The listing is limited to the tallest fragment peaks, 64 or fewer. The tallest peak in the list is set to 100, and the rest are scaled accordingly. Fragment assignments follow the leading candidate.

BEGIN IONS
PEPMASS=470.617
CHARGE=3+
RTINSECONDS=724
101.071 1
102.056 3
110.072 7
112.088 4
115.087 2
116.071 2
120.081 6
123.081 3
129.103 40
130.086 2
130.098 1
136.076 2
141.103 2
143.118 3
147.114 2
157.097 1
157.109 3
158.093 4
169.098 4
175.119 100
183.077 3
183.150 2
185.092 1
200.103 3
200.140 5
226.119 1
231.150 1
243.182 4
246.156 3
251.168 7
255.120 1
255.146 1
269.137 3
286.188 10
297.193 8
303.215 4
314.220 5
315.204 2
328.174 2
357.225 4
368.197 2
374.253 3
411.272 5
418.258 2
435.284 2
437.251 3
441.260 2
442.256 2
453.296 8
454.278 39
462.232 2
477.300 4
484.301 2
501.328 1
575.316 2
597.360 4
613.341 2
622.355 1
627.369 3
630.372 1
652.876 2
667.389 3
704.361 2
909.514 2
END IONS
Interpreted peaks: 175.119 (y_1), 501.328 (y_4), 251.168 (y_4^2), 630.372 (y_5), 477.300 (y_8^2), 200.103 (b_2), 667.389 (b_6), 909.514 (b_8), 157.109 (y_1-18), 158.093 (y_1-17), 484.301 (y_4-17), 613.341 (y_5-17), 597.360 (y_10-17^2), 183.077 (b_2-17), 101.071 (Q immonium), 102.056 (E immonium), 112.088 (R-17 immonium)
Call: AQTRPLIEGIRR [99%]
Modifications: none
Explained intensity: 41%
Backbone bonds with an ion: 6 of 11
From protein: Probable cytosol aminopeptidase (pepA, A0A0K2G6Y2)
Position in protein: 167-178
Neutral mass: 1408.829 Da

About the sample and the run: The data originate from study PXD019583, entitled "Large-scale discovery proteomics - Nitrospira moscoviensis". Derived from Nitrospira moscoviensis. The sample: strain: M-1; genome: NZ_CP011801.1; material: cells; medium: NOB mineral salts medium with nitrite; setting: membrane bioreactor, steady state; extract: membrane protein fraction (DDM solubilised). Protease: trypsin. Tandem mass spectra were obtained on Q Exactive.